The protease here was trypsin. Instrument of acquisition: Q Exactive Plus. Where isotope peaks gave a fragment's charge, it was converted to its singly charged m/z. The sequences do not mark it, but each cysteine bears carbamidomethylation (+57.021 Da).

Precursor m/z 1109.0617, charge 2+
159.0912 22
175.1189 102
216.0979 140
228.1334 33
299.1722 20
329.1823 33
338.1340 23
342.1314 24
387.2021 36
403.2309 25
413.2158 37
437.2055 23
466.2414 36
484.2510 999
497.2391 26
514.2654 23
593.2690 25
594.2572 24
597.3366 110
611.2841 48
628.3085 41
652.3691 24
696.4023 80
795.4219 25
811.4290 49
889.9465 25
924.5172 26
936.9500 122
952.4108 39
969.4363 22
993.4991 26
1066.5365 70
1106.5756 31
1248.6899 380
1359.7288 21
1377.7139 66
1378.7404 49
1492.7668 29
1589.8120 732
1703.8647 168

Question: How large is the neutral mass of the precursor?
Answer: 2216.109 Da, found by subtracting 1.00728 from the m/z and multiplying the difference by 2.

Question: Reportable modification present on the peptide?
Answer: None.

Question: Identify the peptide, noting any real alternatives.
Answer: TNIGQNPDEPNLLDVIPPDR (99%)

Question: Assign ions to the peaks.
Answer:
- 175.1189: y1
- 216.0979: b2
- 228.1334: NI internal
- 299.1722: IGQ internal
- 329.1823: b3
- 342.1314: PDE internal
- 387.2021: y3
- 413.2158: NIGQ internal
- 466.2414: y4-H2O
- 484.2510: y4
- 497.2391: b5-NH3
- 514.2654: b5
- 597.3366: y5
- 611.2841: b6-NH3
- 628.3085: b6
- 652.3691: PNLLDV internal
- 696.4023: y6
- 795.4219: y14²⁺
- 811.4290: y7
- 924.5172: y8
- 952.4108: b9-NH3
- 969.4363: b9
- 1248.6899: y11
- 1359.7288: y12-H2O
- 1377.7139: y12
- 1492.7668: y13
- 1589.8120: y14
- 1703.8647: y15

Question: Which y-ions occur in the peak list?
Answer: y1, y3, y4, y5, y6, y7, y8, y11, y12, y13, y14 and y15.